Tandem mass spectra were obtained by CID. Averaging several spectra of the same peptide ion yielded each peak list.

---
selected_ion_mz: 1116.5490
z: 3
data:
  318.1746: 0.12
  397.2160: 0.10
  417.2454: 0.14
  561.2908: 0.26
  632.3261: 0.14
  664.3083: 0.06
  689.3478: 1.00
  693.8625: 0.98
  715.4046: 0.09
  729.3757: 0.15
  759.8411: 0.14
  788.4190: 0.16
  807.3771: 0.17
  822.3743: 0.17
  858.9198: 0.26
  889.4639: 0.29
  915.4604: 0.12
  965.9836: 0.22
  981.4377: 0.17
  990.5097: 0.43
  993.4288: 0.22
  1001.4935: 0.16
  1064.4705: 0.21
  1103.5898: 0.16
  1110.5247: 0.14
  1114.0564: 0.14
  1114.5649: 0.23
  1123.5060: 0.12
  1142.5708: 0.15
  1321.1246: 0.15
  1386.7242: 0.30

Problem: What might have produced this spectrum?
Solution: GIFVSC(cam)SAGNAGPGAATLSN(deam)GAPWITTVGAGTIDR (very strong)

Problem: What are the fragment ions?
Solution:
ion	m/z
y7	689.35
y13++	693.86
y10	990.51
y13	1386.72
y9	889.46
y17++	858.92
y5	561.29
y23++ iso1	1114.56
y19++	965.98
b10	993.43
b11	1064.47
b8	822.37
y8	788.42
y20++	1001.49
y11	1103.59
y14++	729.38
y24++	1142.57
parent-H2O+++	1110.52
y6	632.33
b4	417.25
y23++	1114.06
b3	318.17
y18++	915.46
PWI internal	397.22
b6	664.31

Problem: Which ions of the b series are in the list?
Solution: b3, b4, b6, b8, b10 and b11.

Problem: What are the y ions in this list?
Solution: y5, y6, y7, y8, y9, y10, y11, y13, y14, y17, y18, y19, y20, y23 and y24.

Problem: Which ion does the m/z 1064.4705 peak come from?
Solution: At m/z 1064.4705: b11, corresponding to the first 11 residues (GIFVSCSAGNA), charge 1+.